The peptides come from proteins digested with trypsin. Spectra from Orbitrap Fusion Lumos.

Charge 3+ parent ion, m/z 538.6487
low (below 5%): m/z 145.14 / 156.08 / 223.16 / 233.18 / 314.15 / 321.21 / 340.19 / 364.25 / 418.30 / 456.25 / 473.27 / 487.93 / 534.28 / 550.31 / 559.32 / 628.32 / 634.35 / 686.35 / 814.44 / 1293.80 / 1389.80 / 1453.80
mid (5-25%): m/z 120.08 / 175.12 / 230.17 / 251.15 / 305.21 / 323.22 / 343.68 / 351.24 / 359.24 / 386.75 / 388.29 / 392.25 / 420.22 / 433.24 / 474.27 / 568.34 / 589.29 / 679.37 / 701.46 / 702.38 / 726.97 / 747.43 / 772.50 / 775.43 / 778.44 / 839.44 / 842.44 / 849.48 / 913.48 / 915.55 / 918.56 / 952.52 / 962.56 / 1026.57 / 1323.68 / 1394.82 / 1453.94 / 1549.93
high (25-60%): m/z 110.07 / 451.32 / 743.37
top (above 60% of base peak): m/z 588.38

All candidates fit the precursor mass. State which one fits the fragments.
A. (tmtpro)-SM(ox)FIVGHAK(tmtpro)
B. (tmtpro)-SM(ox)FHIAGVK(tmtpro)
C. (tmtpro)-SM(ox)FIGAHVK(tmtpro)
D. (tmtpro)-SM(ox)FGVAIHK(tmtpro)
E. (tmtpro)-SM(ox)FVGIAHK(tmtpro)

(tmtpro)-SM(ox)FGVAIHK(tmtpro), choice D. Counting the matched b and y ions gives 3 for A, 3 for B, 3 for C, 12 for D and 8 for E.

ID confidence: 99%
Fragment ions:
| m/z | ion |
|---|---|
| 110.07 | H immonium |
| 120.08 | F immonium |
| 223.16 | int(IH-CO) |
| 251.15 | int(IH) |
| 305.21 | whole tag |
| 351.24 | y3²⁺ |
| 364.25 | a1 |
| 386.75 | y4²⁺ |
| 392.25 | b1 |
| 451.32 | y1 |
| 588.38 | y2 |
| 679.37 | b4-CH4SO |
| 686.35 | b3 |
| 701.46 | y3 |
| 743.37 | b4 |
| 772.50 | y4 |
| 778.44 | b5-CH4SO |
| 814.44 | a5 |
| 842.44 | b5 |
| 849.48 | b6-CH4SO |
| 913.48 | b6 |
| 962.56 | b7-CH4SO |
| 1026.57 | b7 |